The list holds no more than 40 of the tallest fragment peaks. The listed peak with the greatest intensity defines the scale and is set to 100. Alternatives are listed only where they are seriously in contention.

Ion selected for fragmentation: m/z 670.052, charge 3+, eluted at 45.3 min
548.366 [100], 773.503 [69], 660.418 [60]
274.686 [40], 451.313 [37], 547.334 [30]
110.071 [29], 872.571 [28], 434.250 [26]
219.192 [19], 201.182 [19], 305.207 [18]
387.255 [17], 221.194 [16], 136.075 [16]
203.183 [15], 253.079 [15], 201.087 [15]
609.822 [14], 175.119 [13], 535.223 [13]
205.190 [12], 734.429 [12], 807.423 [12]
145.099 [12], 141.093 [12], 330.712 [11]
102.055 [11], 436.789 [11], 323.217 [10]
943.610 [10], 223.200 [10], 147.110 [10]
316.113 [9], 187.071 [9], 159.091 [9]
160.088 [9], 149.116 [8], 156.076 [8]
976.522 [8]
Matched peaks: E immonium (102.055); internal GE (187.071); internal AE (201.087); y2++ (274.686); internal AED (316.113); b1 (434.250); y1 (451.313); b2 (547.334); y2 (548.366); b3 (660.418); y4 (734.429); b4 (773.503); b5 (872.571); b6 (943.610)
Proposed peptide: [+304.2054]-EILLVAEDSGEPK[+304.2054]
How sure: 99%
Theoretical neutral mass: 2007.1349 Da; Share of listed intensity explained: 57%; Cleavages seen: 9 of 12; Protein's organism: Penaeus vannamei; Measured neutral mass: 2007.134 Da; Termini: one end was not made by the enzyme

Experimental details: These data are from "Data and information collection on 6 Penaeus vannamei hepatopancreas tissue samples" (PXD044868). Species: Penaeus vannamei. The sample: material: hepatopancreas; treatment: white spot syndrome virus infection; time: 12 h post infection. Proteolysis was carried out with trypsin. Data were collected on Q Exactive HF.